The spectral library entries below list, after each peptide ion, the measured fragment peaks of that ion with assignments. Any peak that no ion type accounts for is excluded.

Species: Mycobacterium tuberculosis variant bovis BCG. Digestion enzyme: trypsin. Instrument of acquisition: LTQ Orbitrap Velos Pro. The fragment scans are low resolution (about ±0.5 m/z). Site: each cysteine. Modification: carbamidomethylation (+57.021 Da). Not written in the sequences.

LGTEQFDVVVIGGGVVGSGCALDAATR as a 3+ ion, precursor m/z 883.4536
mz: 418.26, intensity: 160, id: y4+
mz: 533.38, intensity: 450, id: y5+
mz: 589.41, intensity: 160, id: y12++
mz: 646.50, intensity: 260, id: y6+
mz: 687.11, intensity: 375, id: b14++
mz: 724.39, intensity: 199, id: y16++
mz: 736.60, intensity: 854, id: b15++
mz: 781.06, intensity: 143, id: y17++
mz: 786.13, intensity: 712, id: b16++
mz: 814.40, intensity: 150, id: b17++
mz: 858.22, intensity: 232, id: b18++
mz: 860.56, intensity: 171, id: y8-NH3+
mz: 890.48, intensity: 149, id: b8+
mz: 916.50, intensity: 213, id: y9-H2O+
mz: 934.51, intensity: 748, id: y9+
mz: 935.60, intensity: 238, id: y9+ iso1
mz: 989.58, intensity: 420, id: b9+
mz: 990.52, intensity: 181, id: b9+ iso1
mz: 1021.69, intensity: 400, id: y10+
mz: 1058.59, intensity: 310, id: b22++
mz: 1060.59, intensity: 377, id: y22++
mz: 1078.56, intensity: 857, id: y11+
mz: 1079.51, intensity: 366, id: y11+ iso1
mz: 1088.60, intensity: 546, id: b10+
mz: 1089.68, intensity: 226, id: b10+ iso1
mz: 1151.89, intensity: 226, id: b24++
mz: 1177.66, intensity: 320, id: y12+
mz: 1178.77, intensity: 146, id: y12+ iso1
mz: 1187.32, intensity: 731, id: b25++
mz: 1201.65, intensity: 1000, id: b11+
mz: 1202.67, intensity: 422, id: b11+ iso1
mz: 1237.97, intensity: 230, id: b26++
mz: 1372.71, intensity: 193, id: b14+ or y15-H2O+
mz: 1472.00, intensity: 179, id: b15+
Estimated probability: 99%

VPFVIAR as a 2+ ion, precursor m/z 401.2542
mz: 169.11, intensity: 42, id: a2+
mz: 197.12, intensity: 66, id: b2+
mz: 246.17, intensity: 19, id: y2+
mz: 303.30, intensity: 60, id: y5++
mz: 344.19, intensity: 45, id: b3+
mz: 351.85, intensity: 1000, id: y6++
mz: 359.26, intensity: 127, id: y3+
mz: 360.24, intensity: 17, id: y3+ iso1
mz: 443.29, intensity: 32, id: b4+
mz: 458.33, intensity: 102, id: y4+
mz: 459.34, intensity: 13, id: y4+ iso1
mz: 605.43, intensity: 329, id: y5+
mz: 606.41, intensity: 90, id: y5+ iso1
mz: 702.50, intensity: 77, id: y6+
mz: 703.47, intensity: 28, id: y6+ iso1
Estimated probability: 99%